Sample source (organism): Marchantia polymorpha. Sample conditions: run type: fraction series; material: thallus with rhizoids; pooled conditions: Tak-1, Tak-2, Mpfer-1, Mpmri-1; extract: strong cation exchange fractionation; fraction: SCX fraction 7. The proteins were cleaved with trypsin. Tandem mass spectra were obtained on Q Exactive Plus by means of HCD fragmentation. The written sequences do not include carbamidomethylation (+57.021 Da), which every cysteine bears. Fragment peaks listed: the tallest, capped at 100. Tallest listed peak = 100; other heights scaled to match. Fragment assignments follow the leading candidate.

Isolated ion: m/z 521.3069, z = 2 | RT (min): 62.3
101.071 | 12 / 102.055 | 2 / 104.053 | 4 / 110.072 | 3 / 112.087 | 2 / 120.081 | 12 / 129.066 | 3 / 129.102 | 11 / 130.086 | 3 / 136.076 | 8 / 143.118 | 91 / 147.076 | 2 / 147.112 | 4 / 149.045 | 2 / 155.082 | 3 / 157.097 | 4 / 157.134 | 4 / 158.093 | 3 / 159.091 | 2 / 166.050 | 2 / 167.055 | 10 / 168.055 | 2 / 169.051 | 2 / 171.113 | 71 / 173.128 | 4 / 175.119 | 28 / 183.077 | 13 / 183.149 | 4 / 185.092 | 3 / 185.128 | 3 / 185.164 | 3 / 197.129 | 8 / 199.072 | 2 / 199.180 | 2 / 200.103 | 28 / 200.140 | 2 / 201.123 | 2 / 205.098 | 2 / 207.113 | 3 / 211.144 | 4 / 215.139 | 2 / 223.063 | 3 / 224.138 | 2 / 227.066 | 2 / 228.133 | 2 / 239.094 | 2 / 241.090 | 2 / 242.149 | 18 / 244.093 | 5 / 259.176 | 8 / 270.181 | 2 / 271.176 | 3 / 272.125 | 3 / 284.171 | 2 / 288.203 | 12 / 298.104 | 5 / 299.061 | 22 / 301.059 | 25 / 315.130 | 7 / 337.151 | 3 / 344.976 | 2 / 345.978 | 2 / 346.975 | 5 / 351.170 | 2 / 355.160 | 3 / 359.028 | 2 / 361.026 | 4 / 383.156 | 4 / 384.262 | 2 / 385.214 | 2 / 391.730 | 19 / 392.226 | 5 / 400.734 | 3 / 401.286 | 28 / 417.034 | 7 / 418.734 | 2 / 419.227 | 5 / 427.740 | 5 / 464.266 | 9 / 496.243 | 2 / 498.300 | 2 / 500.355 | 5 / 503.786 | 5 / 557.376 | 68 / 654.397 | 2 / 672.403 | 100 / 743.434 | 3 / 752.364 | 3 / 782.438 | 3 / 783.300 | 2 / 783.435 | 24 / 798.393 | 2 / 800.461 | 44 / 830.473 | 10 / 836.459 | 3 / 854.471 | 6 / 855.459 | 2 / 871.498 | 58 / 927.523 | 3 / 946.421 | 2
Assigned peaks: 101.071 [imm Q] | 112.087 [imm R-17] | 129.102 [int(GV-28)] | 143.118 [a2] | 157.097 [int(GV)] | 157.134 [int(LA-28)] | 158.093 [y1-17] | 171.113 [b2] | 175.119 [y1] | 185.128 [int(LA)] | 200.103 [int(AQ)] | 224.138 [b3-18] | 242.149 [b3] | 244.093 [int(QD)] | 270.181 [int(GVL)] | 271.176 [y2-17] | 272.125 [int(DGV)] | 288.203 [y2] | 315.130 [int(AQD)] | 384.262 [y3-17] | 391.730 [y7-18(2+)] | 400.734 [y7(2+)] | 401.286 [y3] | 427.740 [y8-17(2+)] | 500.355 [y4] | 557.376 [y5] | 654.397 [y6-18] | 672.403 [y6] | 783.435 [y7-17] | 800.461 [y7] | 854.471 [y8-17] | 871.498 [y8]
Ranked matches:
- GLAQDGVLLR - high, 99%
Mods: none; Elemental formula: C45H80N14O14; Calculated mass: 1040.5978 Da; Mass error: +1.3 ppm; Protein: AB hydrolase-1 domain-containing protein (AXG93_4225s1090, A0A176WU22); Taxon: Marchantia polymorpha